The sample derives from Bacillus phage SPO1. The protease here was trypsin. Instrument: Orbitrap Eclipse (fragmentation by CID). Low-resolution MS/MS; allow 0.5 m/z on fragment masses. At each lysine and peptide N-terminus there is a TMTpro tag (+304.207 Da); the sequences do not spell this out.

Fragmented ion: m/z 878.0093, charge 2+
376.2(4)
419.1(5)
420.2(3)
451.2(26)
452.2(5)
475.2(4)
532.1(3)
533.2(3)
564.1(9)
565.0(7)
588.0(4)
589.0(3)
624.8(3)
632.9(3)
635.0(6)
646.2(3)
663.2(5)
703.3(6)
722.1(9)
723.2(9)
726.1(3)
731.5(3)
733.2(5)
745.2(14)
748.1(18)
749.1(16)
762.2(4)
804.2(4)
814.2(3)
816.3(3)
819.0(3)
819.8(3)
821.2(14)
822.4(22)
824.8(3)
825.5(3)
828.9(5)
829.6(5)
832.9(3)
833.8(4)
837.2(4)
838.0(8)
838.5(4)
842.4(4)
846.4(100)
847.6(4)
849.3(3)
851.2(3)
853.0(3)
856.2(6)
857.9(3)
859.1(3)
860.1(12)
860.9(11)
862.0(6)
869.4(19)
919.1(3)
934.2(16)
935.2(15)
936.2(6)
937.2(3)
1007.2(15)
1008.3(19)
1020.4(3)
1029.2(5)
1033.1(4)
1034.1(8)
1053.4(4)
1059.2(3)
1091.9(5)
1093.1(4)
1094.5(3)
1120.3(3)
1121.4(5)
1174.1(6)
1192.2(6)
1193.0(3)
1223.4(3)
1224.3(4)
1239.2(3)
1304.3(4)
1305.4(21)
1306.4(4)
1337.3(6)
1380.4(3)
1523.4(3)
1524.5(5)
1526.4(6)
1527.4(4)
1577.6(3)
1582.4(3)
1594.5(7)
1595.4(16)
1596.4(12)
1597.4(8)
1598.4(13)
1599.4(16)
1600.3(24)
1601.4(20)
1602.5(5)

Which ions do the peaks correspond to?
451.2 = y1+ | 564.1 = y2+ | 635.0 = y3+ | 722.1 = y4+ | 821.2 = y5+ | 1007.2 = y7+ | 1223.4 = y9+ | 419.1 = b1+ | 532.1 = b2+ | 748.1 = b4+ | 934.2 = b6+ | 1033.1 = b7+ | 1120.3 = b8+ | 1304.3 = b10+ | 804.2 = y5-NH3+ | 452.2 = y1+ iso1

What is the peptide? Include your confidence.
  NLTDADVSALK (99%)

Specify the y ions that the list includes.
y1, y2, y3, y4, y5, y7 and y9.

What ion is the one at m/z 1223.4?
Identity of m/z 1223.4: y9+ - the last 9 residues (TDADVSALK), charge 1+.

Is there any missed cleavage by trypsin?
No.

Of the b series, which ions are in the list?
b1, b2, b4, b6, b7, b8 and b10.